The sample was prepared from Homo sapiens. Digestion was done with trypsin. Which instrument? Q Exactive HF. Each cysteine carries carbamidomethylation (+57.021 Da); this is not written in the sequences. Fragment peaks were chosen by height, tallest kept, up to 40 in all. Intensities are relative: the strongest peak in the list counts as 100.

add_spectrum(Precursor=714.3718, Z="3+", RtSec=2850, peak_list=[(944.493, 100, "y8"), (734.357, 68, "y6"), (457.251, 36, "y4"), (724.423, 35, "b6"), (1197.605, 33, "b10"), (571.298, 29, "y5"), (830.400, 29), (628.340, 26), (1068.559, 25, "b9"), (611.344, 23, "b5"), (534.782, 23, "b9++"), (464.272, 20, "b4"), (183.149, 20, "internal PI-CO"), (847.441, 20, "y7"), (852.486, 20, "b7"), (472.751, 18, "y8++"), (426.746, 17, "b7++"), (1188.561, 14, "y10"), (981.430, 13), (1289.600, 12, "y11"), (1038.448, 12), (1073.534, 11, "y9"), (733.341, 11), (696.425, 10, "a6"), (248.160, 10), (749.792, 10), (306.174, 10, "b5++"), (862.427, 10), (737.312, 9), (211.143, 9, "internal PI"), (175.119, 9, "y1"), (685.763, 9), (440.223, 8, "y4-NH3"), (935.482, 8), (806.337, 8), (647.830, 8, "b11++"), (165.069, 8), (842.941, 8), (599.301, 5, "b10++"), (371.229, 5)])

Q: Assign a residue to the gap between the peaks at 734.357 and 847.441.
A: The distance between the peaks is 113.084, which fits the residue mass of leucine or isoleucine (L/I), 113.084.

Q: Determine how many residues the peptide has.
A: Length: 18 residues.

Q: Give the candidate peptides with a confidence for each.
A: RGHLFLQTDQ[+0.9840]PIYNPGQR (99%)

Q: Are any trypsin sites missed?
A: 1 in total, after R1.

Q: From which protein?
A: Complement C4-A (C4A, P0C0L4), residues 138 to 155 (not unique: other genes encoding it, 1).

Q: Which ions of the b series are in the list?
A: b4, b5, b6, b7, b9, b10 and b11.

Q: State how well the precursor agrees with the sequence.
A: Error +5.7 ppm vs. calculated m/z 714.3677.